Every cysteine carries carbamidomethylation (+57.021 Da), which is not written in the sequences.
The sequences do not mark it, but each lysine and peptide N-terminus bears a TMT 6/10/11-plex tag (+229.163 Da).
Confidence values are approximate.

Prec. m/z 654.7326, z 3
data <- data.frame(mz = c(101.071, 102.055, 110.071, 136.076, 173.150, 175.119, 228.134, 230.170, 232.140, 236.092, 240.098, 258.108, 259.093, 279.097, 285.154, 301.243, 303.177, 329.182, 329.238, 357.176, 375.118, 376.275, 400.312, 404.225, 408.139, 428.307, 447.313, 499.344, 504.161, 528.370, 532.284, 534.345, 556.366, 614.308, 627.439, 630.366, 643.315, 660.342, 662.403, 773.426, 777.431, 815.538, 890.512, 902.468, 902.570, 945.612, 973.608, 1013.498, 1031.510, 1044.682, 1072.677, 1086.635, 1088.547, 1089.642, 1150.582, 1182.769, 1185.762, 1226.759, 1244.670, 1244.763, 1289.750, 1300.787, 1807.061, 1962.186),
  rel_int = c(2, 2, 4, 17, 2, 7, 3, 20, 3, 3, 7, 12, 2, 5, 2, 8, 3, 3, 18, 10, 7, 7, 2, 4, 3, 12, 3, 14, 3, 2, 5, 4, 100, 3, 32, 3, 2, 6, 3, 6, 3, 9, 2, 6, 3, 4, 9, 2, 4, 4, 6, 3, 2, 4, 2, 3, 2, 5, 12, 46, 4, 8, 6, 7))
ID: LKDSAVLDQSAK
Probability: 90%
Mods: only the fixed ones | Chemical formula: C78[13C]12H155N18[15N]3O26 | Monoisotopic mass: 1961.1766 Da | Matched intensity: 22% | Source protein: Rab11 family-interacting protein 5 (RAB11FIP5, Q9BXF6) | Precursor neutral mass: 1961.176 Da
Fragment assignments:
immonium Q: 101.071
intact tag: 230.170
y1: 376.275
y2: 447.313
y3: 534.345
y4: 662.403
y5: 777.431
b3: 815.538
y6: 890.512
b4: 902.570
a5: 945.612
b5: 973.608
a6: 1044.682
b6: 1072.677
b7: 1185.762
y10-18: 1244.670
b8: 1300.787
precursor: 1962.186

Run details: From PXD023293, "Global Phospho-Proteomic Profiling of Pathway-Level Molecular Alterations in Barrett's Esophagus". The sample material stems from Homo sapiens. Conditions of this sample: material: esophageal biopsy; multiplexed: Barrett's esophagus, paired adjacent normal and non-Barrett's control biopsies. Proteins were proteolysed with trypsin. The mass spectrometer was Q Exactive HF-X. Peaks come from MaxQuant's processed lists, in which most multiply charged fragments are given as 1+.